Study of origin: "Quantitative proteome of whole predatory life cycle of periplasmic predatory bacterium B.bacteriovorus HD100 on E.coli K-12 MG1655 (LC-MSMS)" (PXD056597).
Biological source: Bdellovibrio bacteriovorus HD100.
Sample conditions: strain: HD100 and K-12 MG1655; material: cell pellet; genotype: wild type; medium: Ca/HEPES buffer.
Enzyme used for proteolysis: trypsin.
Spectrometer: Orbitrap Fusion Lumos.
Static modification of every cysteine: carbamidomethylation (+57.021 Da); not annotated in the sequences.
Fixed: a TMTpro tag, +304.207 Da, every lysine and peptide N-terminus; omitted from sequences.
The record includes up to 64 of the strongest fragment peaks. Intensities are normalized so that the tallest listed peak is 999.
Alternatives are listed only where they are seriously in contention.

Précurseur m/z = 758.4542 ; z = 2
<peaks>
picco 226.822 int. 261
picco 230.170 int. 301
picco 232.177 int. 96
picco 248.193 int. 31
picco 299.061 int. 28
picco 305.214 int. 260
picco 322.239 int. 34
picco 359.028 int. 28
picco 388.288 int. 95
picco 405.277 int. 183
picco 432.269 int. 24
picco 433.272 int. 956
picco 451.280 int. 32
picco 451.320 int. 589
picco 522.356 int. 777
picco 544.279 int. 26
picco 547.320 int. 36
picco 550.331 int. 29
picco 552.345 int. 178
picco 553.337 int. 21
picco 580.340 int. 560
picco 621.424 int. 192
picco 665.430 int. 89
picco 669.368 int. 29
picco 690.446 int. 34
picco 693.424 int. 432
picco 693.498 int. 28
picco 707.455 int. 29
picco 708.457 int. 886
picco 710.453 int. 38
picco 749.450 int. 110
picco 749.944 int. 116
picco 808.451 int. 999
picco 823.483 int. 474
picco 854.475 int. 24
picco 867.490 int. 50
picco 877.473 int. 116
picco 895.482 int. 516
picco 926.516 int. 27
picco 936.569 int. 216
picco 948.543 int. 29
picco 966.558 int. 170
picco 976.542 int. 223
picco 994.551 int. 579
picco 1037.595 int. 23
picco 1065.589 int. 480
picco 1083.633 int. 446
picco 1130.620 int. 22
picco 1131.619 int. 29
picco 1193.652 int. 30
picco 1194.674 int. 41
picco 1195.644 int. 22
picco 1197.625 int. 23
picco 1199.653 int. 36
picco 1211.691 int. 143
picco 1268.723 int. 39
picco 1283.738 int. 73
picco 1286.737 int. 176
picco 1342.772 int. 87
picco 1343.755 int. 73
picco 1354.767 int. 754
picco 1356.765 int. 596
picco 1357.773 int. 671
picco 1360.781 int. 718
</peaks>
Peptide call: QFLDSVAK
Certainty: firm
Other candidates: none close
Elemental formula: C57[13C]14H116N12[15N]4O19 | Theoretical neutral mass: 1514.8954 Da | Share of listed intensity explained: 67% | Protein's organism: Bdellovibrio bacteriovorus | Measured neutral mass: 1514.894 Da | Order not fixed by the main ion series: none
Ions assigned:
305.214 whole tag
405.277 a1
433.272 b1
451.320 y1
522.356 y2
552.345 a2
580.340 b2
621.424 y3
665.430 a3
690.446 y4-H2O
693.424 b3
708.457 y4
749.450 p-H2O++
749.944 p-NH3++
808.451 b4
823.483 y5
867.490 a5
877.473 b5-H2O
895.482 b5
936.569 y6
966.558 a6
976.542 b6-H2O
994.551 b6
1037.595 a7
1065.589 b7
1083.633 y7